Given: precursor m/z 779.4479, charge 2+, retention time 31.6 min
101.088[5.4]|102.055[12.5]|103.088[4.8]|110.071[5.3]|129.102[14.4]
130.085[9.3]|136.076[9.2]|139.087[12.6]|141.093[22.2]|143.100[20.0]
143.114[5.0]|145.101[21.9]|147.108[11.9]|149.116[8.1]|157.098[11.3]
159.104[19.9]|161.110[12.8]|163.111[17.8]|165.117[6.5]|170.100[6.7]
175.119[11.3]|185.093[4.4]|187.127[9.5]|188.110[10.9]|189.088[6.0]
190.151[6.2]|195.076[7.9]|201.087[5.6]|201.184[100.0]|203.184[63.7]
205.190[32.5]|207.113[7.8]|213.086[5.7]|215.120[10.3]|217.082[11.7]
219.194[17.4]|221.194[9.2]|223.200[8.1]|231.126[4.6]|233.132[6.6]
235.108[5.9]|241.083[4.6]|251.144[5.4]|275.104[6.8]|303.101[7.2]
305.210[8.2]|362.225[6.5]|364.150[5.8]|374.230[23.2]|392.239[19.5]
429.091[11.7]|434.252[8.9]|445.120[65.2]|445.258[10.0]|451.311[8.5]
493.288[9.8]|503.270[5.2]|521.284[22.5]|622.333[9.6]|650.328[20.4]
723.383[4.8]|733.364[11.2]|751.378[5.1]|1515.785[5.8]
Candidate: [iTRAQ8plex]-SEETVSGLK[iTRAQ8plex]
Certainty: 90%
Modifications: an iTRAQ 8-plex tag on the N-terminus and an iTRAQ 8-plex tag on K9; Chemical formula: C53[13C]14H116N16[15N]2O23; Calculated mass: 1556.8871 Da; Precursor error: -3.8 ppm; Backbone bonds with an ion: 5 of 8; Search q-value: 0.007; Stretches of unproven order: V5-L8
Identified fragments: imm(E) at 102.06, cleaved tag at 305.21, b1 at 392.24, y1 at 451.31, a2 at 493.29, b2-H2O at 503.27, b2 at 521.28, a3 at 622.33, b3 at 650.33, a4 at 723.38, b4-H2O at 733.36, b4 at 751.38

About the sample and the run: Origin (species): Rattus rattus. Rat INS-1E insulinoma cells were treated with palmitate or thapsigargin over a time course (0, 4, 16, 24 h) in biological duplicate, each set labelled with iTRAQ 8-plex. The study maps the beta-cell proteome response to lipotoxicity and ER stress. Sample conditions: material: INS-1E insulinoma cells; strain: INS-1E. Enzymatic digestion was performed using trypsin. Acquired on LTQ Orbitrap Velos with HCD.